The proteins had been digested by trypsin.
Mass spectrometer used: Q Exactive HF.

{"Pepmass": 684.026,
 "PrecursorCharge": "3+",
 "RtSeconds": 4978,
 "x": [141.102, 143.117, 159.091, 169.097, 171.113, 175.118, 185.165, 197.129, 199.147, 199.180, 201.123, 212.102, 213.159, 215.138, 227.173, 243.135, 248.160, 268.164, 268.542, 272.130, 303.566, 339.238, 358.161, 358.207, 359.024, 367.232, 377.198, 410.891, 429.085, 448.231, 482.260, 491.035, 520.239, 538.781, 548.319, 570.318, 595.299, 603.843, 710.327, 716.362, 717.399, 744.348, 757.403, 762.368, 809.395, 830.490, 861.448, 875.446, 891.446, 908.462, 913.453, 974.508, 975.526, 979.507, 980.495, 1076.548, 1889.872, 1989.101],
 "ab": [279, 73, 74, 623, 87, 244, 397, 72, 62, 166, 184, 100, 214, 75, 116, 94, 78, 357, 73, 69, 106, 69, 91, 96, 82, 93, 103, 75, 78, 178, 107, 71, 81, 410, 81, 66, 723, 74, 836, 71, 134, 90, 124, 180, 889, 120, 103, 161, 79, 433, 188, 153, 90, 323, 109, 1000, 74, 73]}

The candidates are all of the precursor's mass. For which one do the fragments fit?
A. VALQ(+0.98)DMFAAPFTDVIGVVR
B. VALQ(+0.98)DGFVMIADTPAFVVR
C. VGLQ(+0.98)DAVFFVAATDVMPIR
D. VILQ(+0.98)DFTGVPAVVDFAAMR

VILQ(+0.98)DFTGVPAVVDFAAMR, option D.

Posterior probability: 0.95
Ion assignments: y1 = 175.118, y3 = 377.198, y4 = 448.231, y5 = 595.299, y6 = 710.327, y7 = 809.395, y8 = 908.462, y9 = 979.507, y10 = 1076.548, y10(2+) = 538.781, b2 = 213.159, b5 = 570.318, b8 = 875.446, b9 = 974.508, y8-NH3 = 891.446, a2 = 185.165, internal PA-CO = 141.102, internal AV-CO = 143.117, internal PA = 169.097, internal AV = 171.113, internal VP = 197.129, internal IL-CO = 199.180, internal LQ(+0.98)-CO = 215.138, internal IL = 227.173, internal LQ(+0.98) = 243.135, internal VPA = 268.164, internal LQ(+0.98)D = 358.161, internal VPAV = 367.232, internal PAVVD = 482.260